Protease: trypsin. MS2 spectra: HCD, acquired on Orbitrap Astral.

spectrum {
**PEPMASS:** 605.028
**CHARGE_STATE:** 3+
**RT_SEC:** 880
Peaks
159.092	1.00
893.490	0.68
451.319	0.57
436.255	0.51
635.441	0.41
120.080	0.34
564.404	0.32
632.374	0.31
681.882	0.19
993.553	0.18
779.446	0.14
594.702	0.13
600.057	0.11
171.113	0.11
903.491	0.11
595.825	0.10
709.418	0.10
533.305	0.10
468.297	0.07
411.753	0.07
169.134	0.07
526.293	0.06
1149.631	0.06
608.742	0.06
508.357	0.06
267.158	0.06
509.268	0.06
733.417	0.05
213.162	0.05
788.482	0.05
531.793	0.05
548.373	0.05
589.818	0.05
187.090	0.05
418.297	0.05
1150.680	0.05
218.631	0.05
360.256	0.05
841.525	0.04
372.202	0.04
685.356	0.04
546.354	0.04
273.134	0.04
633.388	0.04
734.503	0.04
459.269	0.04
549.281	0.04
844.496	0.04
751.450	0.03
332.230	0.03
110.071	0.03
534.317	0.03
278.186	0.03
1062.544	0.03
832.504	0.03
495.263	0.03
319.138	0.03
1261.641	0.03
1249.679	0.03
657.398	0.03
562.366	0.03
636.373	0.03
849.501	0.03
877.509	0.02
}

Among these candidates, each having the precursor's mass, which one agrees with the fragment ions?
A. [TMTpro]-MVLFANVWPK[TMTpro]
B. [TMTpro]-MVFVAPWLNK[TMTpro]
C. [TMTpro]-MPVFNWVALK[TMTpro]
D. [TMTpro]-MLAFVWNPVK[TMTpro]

C
Matched fragment ions of the b and y series: 3 for A, 2 for B, 10 for C and 2 for D.

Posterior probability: 99%
Peak labels: 451.319 [y1]; 564.404 [y2]; 635.441 [y3]; 734.503 [y4]; 436.255 [b1]; 533.305 [b2]; 632.374 [b3]; 779.446 [b4]; 893.490 [b5]; 1249.679 [b8]; 1062.544 [b6-NH3]; 751.450 [a4]; 171.113 [int VA]; 120.080 [imm. F]; 159.092 [imm. W]